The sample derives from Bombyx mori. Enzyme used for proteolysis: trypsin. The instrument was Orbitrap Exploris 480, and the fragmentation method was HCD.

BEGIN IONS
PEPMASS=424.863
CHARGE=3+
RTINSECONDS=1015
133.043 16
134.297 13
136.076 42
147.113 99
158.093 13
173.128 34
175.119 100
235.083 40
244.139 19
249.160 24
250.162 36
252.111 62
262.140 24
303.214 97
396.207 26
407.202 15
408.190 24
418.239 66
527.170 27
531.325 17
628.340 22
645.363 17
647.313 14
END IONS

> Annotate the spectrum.
y(1) (175.119), y(2) (303.214), y(3) (418.239), y(4) (531.325), y(5) (645.363), b(2) (252.111), b(4) (527.170), y(1)-NH3 (158.093), y(5)-NH3 (628.340), b(2)-NH3 (235.083), imm. C(cam) (133.043)

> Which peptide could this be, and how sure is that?
NHC(cam)DTNLDKR
ID confidence: confident, 99%

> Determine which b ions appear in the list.
b2 and b4.